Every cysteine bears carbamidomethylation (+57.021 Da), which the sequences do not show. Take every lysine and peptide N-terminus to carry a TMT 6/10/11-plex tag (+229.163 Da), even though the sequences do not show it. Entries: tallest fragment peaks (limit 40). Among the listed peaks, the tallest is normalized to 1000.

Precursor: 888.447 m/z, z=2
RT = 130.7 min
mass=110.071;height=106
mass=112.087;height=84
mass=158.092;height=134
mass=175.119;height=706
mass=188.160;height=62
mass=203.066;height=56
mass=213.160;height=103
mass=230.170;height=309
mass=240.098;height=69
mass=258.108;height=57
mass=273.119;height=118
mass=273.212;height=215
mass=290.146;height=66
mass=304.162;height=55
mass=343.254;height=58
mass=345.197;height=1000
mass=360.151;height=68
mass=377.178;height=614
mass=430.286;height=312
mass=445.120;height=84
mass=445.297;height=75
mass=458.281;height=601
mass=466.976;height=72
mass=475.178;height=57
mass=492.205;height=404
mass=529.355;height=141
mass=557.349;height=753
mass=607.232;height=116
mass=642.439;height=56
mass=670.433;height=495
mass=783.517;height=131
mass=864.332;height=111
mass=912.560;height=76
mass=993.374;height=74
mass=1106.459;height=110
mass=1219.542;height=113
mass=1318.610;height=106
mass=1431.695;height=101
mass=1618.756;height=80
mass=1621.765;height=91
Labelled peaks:
175.119 → y1 +R
290.146 → y2 +D
377.178 → y3 +S
492.205 → y4 +D
607.232 → y5 +D
864.332 → y7 +QE
993.374 → y8 +E
1106.459 → y9 +I
1219.542 → y10 +I
1318.610 → y11 +V
1431.695 → y12 +I
345.197 → b1 +D
458.281 → b2 +I
557.349 → b3 +V
670.433 → b4 +I
783.517 → b5 +I
912.560 → b6 +E
158.092 → y1-NH3
273.119 → y2-NH3
360.151 → y3-NH3
475.178 → y4-NH3
430.286 → a2
529.355 → a3
642.439 → a4
203.066 → internal DS
213.160 → internal IV
240.098 → internal EQ-H2O
258.108 → internal EQ
112.087 → R-NH3 immonium
230.170 → intact tag
Best candidate: DIVIIEQEDDSDR (99%)
Cleavages seen: 11 of 12 | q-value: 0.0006 | From protein: Semenogelin-1 (SEMG1, P04279) | Residues: 435-447 | Species: Homo sapiens | Cleavage: one end was not made by the enzyme

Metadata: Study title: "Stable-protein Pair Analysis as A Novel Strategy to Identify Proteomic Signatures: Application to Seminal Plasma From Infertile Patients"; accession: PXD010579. The sample was sourced from Homo sapiens. Recorded for this sample: material: seminal plasma. Cleaved with trypsin. The instrument in this experiment was LTQ Orbitrap Velos; ions were fragmented by HCD.